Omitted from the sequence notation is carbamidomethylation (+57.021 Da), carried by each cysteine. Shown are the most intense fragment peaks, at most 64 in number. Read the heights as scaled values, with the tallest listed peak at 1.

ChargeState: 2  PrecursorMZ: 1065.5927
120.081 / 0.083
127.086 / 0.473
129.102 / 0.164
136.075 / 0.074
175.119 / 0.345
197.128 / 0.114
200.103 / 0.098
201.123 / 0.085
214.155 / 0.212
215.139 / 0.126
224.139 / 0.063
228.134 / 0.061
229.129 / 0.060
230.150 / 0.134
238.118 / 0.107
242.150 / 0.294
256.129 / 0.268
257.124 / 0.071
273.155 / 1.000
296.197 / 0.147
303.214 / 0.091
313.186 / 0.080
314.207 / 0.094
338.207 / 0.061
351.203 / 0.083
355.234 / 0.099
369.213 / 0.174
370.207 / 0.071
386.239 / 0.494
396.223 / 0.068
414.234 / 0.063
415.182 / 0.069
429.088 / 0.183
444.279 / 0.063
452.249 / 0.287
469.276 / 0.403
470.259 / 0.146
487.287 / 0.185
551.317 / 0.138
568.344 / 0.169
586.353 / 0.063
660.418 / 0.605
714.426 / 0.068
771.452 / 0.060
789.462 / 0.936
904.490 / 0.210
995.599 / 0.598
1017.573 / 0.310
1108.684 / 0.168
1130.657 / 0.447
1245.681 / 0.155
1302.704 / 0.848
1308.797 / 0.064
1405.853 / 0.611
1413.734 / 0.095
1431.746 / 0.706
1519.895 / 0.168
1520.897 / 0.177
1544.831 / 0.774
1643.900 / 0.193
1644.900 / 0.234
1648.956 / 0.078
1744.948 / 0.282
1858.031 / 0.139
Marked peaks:
y(1) +R 175.119
y(2) +K 303.214
y(5) +PFL 660.418
y(6) +E 789.462
y(7) +D 904.490
y(8) +L 1017.573
y(9) +I 1130.657
y(10) +D 1245.681
y(11) +G 1302.704
y(12) +E 1431.746
y(13) +L 1544.831
y(14) +V 1643.900
y(15) +T 1744.948
y(16) +L 1858.031
b(2) +[Carbamyl]-TK 273.155
b(3) +L 386.239
b(4) +T 487.287
b(5) +V 586.353
y(6)-H2O 771.452
y(12)-H2O 1413.734
b(2)-NH3 256.129
b(3)-NH3 369.213
b(4)-H2O 469.276
b(4)-NH3 470.259
b(5)-H2O 568.344
internal LT-H2O 197.128
internal TV 201.123
internal LT 215.139
internal LTV-H2O 296.197
internal LTV 314.207
internal LEGD 415.182
Imm-F 120.081
y(14) M+1 1644.900
Putative IDs:
1. [Carbamyl]-TKLTVLEGDILDEPFLKR 99%
Modifications: carbamylation on the N-terminus
Residues the ladder does not order: T1-K2, P14-L16

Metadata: Sample species: Homo sapiens. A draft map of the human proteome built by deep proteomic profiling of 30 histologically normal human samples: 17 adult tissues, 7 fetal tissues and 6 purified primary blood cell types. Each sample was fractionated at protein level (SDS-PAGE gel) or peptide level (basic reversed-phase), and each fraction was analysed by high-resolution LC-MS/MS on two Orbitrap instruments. Experimental condition: clinical group: histologically normal; time: adult; material: adrenal gland; extract: SDS-PAGE gel protein fractionation; method: gel fractionation, LTQ Orbitrap Velos; fraction: 24. Protein cleavage by trypsin. Fragmented using HCD.